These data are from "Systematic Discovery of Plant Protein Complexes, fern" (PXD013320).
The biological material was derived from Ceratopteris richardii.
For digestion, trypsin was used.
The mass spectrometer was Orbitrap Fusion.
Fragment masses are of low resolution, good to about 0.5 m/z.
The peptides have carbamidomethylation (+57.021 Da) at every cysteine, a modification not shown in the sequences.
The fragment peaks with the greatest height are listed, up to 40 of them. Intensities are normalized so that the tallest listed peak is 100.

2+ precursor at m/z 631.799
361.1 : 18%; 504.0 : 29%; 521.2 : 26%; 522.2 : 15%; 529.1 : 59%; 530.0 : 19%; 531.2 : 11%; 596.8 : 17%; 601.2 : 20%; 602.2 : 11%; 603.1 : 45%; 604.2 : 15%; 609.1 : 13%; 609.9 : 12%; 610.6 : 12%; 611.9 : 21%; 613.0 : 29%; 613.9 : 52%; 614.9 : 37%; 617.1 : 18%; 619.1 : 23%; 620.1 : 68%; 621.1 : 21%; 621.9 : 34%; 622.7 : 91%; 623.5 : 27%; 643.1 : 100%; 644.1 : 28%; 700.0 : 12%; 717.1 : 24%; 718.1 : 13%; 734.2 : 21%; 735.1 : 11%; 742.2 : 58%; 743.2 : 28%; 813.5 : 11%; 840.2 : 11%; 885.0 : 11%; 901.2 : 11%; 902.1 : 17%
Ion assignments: 361.1 is y2 +WR, 529.1 is y4 +PA, 643.1 is y5 +N, 742.2 is y6 +V, 813.5 is y7 +A, 603.1 is y10(2+) +YDN, 521.2 is b5, 620.1 is b6 +V, 734.2 is b7 +N, 902.1 is b9 +PA, 504.0 is b5-NH3, 717.1 is b7-NH3, 622.7 is parent-H2O(2+), 530.0 is y4 13C, 621.1 is b6 13C, 644.1 is y5 13C, 718.1 is b7-NH3 13C, 735.1 is b7 13C, 743.2 is y6 13C
ID: GYDNAVNPAWR [99%]
Formula: C56H79N17O17; Calculated monoisotopic mass: 1261.5840 Da; Matched intensity: 63%; Bonds covered: 6 of 10; Protein's organism: Ceratopteris richardii; Stretches of unproven order: Y2-N4, P8-A9, W10-R11